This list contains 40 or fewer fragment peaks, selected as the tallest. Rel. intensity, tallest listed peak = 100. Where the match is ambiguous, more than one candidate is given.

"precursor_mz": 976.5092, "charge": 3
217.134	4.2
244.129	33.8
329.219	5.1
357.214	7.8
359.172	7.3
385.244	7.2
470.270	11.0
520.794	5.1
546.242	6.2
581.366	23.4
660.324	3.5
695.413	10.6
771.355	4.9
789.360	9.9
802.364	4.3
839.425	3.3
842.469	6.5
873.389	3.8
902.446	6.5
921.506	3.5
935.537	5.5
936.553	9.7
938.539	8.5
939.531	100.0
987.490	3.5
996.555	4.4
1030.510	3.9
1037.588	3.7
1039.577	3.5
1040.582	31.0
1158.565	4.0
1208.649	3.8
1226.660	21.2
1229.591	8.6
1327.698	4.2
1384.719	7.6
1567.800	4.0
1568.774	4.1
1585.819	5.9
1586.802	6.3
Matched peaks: 385.244: y3 +TVR(+10), 581.366: y5 +PV, 695.413: y6 +N, 842.469: y7 +F, 939.531: y8 +P, 470.270: y8^2+, 1040.582: y9 +T, 520.794: y9^2+, 1226.660: y10 +W, 1327.698: y11 +T, 1384.719: y12 +G, 1585.819: y14 +SN, 244.129: b3 +SGV, 357.214: b4 +I, 660.324: b7 +SDT, 789.360: b8 +E, 902.446: b9 +L, 1030.510: b10 +Q, 1158.565: b11 +Q, 1229.591: b12 +A, 921.506: y8-18, 1208.649: y10-18, 1567.800: y14-18, 1568.774: y14-17, 771.355: b8-18, 329.219: a4, 359.172: int(PFN)
Top hit: SGVISDTELQQALSNGTWTPFNPVTVR(+10), probability 90%
Theoretical neutral mass: 2926.4700 Da | Matched intensity: 84% | Backbone bonds with an ion: 18 of 26 | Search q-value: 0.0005 | Source protein: Programmed cell death protein 6 (PDCD6, O75340) | Location: 40-66 | Organism: Homo sapiens | Observed mass: 2926.506 Da | Order taken from the database: S1-V3, S5-T7, S14-N15, P23-V24, T25-R27

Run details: Species of origin: Homo sapiens. Sample details: strain: HAP1; material: cells; dose: 5 µM; time: 4 hours; extract: diGly (ubiquitin remnant) peptide enrichment. Protease: trypsin. Tandem mass spectra were obtained on Q Exactive Plus by means of HCD fragmentation.